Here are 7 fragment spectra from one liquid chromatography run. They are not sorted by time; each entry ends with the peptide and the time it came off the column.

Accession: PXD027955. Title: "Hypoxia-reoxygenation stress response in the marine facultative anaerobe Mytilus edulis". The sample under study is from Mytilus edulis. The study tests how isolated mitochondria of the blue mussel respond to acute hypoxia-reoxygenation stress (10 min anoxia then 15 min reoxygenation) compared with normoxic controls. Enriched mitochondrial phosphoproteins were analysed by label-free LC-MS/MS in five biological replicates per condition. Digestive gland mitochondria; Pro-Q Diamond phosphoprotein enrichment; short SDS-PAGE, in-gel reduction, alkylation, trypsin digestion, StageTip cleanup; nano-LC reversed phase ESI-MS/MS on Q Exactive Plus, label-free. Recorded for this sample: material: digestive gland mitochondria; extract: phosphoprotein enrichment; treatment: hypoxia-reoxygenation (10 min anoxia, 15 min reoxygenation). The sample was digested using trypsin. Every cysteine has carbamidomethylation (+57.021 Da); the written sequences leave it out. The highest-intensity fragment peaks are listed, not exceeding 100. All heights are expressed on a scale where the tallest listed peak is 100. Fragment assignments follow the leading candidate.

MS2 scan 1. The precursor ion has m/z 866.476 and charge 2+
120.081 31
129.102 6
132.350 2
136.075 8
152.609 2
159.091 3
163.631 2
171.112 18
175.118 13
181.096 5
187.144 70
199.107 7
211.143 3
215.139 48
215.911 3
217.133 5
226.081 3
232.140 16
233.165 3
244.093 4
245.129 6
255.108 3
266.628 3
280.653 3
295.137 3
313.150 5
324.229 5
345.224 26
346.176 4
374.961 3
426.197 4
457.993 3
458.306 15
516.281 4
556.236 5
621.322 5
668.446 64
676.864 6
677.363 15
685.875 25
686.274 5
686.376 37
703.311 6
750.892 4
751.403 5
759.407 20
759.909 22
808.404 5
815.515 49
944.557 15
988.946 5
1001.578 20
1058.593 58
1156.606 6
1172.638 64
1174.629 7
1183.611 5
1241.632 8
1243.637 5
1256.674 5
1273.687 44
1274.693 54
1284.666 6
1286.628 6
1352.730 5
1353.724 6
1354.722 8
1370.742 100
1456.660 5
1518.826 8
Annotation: y1 = 175.118, y2 = 232.140, y3 = 345.224, y4 = 458.306, y6 = 668.446, y7 = 815.515, y8 = 944.557, y9 = 1001.578, y10 = 1058.593, y11 = 1172.638, y12 = 1273.687, y13 = 1370.742, y13(2+) = 685.875, y14(2+) = 759.407, b2 = 215.139, y12-NH3 = 1256.674, y13-H2O = 1352.730, y13-NH3 = 1353.724, y13-H2O(2+) = 676.864, y13-NH3(2+) = 677.363, y14-NH3(2+) = 750.892, a2 = 187.144, int LG = 171.112, int PT-H2O = 181.096, int PT = 199.107, int PL = 211.143, int FP-CO = 217.133, int GGE-H2O = 226.081, int GGE = 244.093, int FP = 245.129, int PTN-H2O = 295.137, int PTN = 313.150, int PLI = 324.229, int FPT = 346.176, int PTNGGE = 556.236, immonium F = 120.081, y13(2+)+i = 686.376, y14(2+)+i = 759.909, y12+i = 1274.693, y13-NH3+i = 1354.722
Potential peptides:
- TIFPTNGGEFPLILGR (0.99)
Elution time: 129.5 minutes

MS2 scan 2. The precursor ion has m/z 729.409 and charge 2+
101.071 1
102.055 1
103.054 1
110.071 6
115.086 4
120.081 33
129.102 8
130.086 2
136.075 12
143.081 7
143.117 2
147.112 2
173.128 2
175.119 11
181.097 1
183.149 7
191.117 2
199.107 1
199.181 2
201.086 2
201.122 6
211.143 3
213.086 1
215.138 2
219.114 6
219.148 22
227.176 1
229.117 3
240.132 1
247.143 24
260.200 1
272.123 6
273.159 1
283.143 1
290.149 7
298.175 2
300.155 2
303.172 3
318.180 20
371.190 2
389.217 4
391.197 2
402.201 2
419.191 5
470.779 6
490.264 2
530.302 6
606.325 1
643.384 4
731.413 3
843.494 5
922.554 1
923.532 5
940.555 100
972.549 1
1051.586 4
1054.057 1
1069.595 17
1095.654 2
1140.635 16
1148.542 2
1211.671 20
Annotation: y1 = 175.119, y4 = 530.302, y5 = 643.384, y7 = 843.494, y8 = 940.555, y8(2+) = 470.779, y9 = 1069.595, y10 = 1140.635, y11 = 1211.671, b2 = 247.143, b3 = 318.180, b4 = 389.217, y8-NH3 = 923.532, y9-H2O = 1051.586, a2 = 219.148, int AA-CO = 115.086, int AA = 143.081, int LS-CO = 173.128, int PL-CO = 183.149, int FA-CO = 191.117, int AE = 201.086, int LS = 201.122, int PL = 211.143, int FA = 219.114, int AAE = 272.123, int FAA = 290.149, int PLS = 298.175, int FAAE = 419.191, immonium Q = 101.071, immonium E = 102.055, immonium F = 120.081
Potential peptides:
- VFAAEPLSINLQR (0.99)
Elution time: 96.1 minutes

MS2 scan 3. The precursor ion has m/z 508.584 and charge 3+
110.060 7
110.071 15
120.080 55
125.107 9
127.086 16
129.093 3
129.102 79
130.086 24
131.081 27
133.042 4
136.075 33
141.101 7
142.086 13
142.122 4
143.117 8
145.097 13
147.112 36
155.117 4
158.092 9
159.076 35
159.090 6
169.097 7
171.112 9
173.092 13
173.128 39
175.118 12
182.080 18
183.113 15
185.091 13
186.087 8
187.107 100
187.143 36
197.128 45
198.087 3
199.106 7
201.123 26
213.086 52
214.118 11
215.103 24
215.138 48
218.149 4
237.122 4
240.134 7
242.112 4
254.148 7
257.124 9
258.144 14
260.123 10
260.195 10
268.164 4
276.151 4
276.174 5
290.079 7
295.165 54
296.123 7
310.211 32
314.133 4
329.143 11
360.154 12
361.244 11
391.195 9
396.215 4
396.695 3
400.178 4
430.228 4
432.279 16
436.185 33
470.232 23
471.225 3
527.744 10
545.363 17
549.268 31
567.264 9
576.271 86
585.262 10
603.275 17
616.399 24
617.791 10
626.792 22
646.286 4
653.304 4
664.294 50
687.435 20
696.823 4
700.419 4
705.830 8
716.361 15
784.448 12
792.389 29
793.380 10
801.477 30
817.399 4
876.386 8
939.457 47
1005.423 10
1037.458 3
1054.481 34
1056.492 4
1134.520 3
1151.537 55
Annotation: y1 = 147.112, y2 = 276.151, y3 = 436.185, y4 = 549.268, y5 = 664.294, y6 = 792.389, y6(2+) = 396.695, y7 = 939.457, y7(2+) = 470.232, y8 = 1054.481, y8(2+) = 527.744, y9 = 1151.537, y9(2+) = 576.271, y10(2+) = 626.792, y12(2+) = 705.830, b2 = 201.123, y1-H2O = 129.102, y1-NH3 = 130.086, y2-H2O = 258.144, y5-H2O = 646.286, y8-NH3 = 1037.458, y9-NH3 = 1134.520, y9-H2O(2+) = 567.264, y10-H2O(2+) = 617.791, y11-H2O(2+) = 653.304, y12-H2O(2+) = 696.823, b2-H2O = 183.113, b3-H2O = 254.148, a2 = 173.128, int SAT-H2O = 242.112, int SAT = 260.123, int TPD-H2O = 296.123, int TPD = 314.133, int PDF = 360.154, int DFK = 391.195, int PDFKD = 603.275, int PDFKDI = 716.361, immonium F = 120.080, immonium C(cam) = 133.042
Potential peptides:
- LSATPDFKDICEK (0.99)
Elution time: 70.8 minutes

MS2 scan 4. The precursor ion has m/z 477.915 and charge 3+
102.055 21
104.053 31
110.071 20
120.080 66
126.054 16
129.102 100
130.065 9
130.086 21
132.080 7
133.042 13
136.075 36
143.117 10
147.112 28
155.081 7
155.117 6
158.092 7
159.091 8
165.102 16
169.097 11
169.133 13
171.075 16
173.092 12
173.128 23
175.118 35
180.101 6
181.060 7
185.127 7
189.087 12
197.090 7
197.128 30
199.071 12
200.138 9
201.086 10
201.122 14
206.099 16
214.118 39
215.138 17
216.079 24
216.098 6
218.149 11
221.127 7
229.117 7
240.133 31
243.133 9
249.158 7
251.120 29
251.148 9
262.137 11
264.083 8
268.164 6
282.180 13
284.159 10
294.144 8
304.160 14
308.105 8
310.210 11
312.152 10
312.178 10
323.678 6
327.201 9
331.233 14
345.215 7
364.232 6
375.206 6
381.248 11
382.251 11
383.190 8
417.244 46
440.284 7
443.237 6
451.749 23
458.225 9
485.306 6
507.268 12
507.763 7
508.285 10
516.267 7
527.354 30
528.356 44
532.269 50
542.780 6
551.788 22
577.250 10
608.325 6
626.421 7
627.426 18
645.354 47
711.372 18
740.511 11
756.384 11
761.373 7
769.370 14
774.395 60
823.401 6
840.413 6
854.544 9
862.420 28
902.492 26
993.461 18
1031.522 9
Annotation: y1 = 175.118, y2 = 304.160, y3 = 417.244, y4 = 532.269, y5 = 645.354, y6 = 774.395, y7 = 902.492, y7(2+) = 451.749, y8(2+) = 516.267, y9(2+) = 551.788, y10(2+) = 608.325, y1-NH3 = 158.092, y6-H2O = 756.384, y7-NH3(2+) = 443.237, y8-H2O(2+) = 507.268, y9-H2O(2+) = 542.780, b2-H2O = 199.071, b3-H2O = 312.152, b4-H2O = 383.190, b7-H2O = 769.370, a1 = 102.055, a2 = 189.087, int AEKE = 458.225
Potential peptides:
- ESIAEKELDLER (0.99)
Further peaks fit a co-eluting peptide: VNIVPVIAK [z=2] - y1 = 147.112, b2 = 214.118, y2 = 218.149, b3 = 327.201, y3 = 331.233, y5 = 527.354, y6 = 626.421
Elution time: 71.7 minutes

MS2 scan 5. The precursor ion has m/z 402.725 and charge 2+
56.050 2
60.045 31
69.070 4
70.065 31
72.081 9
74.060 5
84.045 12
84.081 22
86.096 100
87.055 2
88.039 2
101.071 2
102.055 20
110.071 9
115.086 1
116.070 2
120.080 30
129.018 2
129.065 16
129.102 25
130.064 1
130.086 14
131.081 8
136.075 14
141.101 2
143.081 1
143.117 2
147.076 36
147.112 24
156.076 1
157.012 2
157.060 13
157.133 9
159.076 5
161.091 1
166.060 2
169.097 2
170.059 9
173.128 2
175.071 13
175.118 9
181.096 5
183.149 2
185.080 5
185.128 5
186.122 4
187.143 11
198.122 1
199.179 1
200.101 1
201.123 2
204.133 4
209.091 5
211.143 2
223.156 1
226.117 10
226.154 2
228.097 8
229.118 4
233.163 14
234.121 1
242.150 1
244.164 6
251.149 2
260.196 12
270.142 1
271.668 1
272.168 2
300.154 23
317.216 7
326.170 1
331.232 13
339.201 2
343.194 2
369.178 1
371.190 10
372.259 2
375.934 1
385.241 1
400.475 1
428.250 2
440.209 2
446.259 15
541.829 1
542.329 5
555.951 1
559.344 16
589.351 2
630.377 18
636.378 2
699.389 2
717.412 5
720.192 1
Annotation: y1 = 147.112, y2 = 260.196, y3 = 331.232, y4 = 446.259, y5 = 559.344, y6 = 630.377, y7 = 717.412, b2 = 175.071, y1-H2O = 129.102, y1-NH3 = 130.086, y4-H2O = 428.250, b2-H2O = 157.060, b3-H2O = 228.097, a1 = 60.045, a2 = 147.076, int SA-CO = 131.081, int AL-CO = 157.133, int SA = 159.076, int AL = 185.128, int LD-CO = 201.123, int LD = 229.118, int ALD = 300.154, int ALDA = 371.190, immonium K-NH3 = 84.081, immonium L/I = 86.096, immonium D = 88.039
Potential peptides:
- SSALDALK (0.99)
Elution time: 58.1 minutes

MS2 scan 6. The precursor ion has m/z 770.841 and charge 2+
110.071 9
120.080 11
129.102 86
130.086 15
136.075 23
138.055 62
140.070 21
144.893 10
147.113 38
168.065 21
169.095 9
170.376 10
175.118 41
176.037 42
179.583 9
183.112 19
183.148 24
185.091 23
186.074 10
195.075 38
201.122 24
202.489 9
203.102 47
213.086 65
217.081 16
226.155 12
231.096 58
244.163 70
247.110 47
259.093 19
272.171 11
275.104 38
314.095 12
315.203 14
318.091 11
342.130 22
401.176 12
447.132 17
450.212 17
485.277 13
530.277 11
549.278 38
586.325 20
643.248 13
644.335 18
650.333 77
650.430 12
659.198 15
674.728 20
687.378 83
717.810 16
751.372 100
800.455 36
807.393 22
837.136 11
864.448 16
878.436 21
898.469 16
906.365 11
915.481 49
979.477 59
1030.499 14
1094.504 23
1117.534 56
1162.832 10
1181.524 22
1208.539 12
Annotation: y1 = 175.118, y3 = 450.212, y4 = 549.278, y5 = 650.333, y6 = 751.372, y7 = 864.448, y8 = 979.477, y9 = 1094.504, y10 = 1181.524, b2 = 231.096, y4-CH4SO = 485.277, y5-CH4SO = 586.325, y6-CH4SO = 687.378, y7-CH4SO = 800.455, y8-CH4SO = 915.481, b2-H2O = 213.086, b3-H2O = 342.130, a2 = 203.102, int SDD = 318.091, int ESDD = 447.132
Potential peptides:
- ETESDDLTTVM[+15.9949]QR (0.99)
Elution time: 55.0 minutes

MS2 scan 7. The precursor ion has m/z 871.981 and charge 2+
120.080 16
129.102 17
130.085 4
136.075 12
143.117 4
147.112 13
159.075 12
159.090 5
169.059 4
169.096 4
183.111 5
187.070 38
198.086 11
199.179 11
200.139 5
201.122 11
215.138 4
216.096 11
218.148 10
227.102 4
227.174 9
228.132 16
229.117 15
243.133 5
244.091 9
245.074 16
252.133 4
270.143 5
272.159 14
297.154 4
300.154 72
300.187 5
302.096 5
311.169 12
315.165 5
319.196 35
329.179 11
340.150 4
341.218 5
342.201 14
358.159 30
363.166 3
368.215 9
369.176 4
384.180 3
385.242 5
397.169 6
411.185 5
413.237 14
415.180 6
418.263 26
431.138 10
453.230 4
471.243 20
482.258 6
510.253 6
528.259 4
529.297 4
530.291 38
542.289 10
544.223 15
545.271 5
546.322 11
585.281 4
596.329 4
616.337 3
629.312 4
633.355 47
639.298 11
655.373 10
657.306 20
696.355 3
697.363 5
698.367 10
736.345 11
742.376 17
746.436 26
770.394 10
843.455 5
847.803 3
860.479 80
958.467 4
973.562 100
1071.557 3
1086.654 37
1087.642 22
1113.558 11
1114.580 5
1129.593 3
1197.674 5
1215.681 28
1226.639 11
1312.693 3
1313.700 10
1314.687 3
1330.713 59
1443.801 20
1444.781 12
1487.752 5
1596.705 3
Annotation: y1 = 147.112, y2 = 218.148, y3 = 319.196, y4 = 418.263, y5 = 546.322, y6 = 633.355, y7 = 746.436, y8 = 860.479, y9 = 973.562, y10 = 1086.654, y11 = 1215.681, y12 = 1330.713, y13 = 1443.801, b2 = 187.070, b3 = 300.154, b4 = 413.237, b5 = 528.259, b6 = 657.306, b7 = 770.394, y1-H2O = 129.102, y1-NH3 = 130.085, y2-H2O = 200.139, y2-NH3 = 201.122, y5-NH3 = 529.297, y11-H2O = 1197.674, y12-H2O = 1312.693, y12-NH3 = 1313.700, b2-H2O = 169.059, b5-H2O = 510.253, b6-H2O = 639.298, a2 = 159.075, a3 = 272.159, a4 = 385.242, a6 = 629.312, int SQ-H2O = 198.086, int IL-CO = 199.179, int EI-CO = 215.138, int SQ = 216.096, int IL = 227.174, int IN = 228.132, int LD = 229.117, int EI = 243.133, int DE = 245.074, int NLS-H2O = 297.154, int LSQ-H2O = 311.169, int NLS = 315.165, int LSQ = 329.179, int LDE-H2O = 340.150, int IIN = 341.218, int ILD = 342.201, int LDE = 358.159, int EILD = 471.243
Potential peptides:
- GEILDEIINLSQVTAK (0.99)
Elution time: 145.8 minutes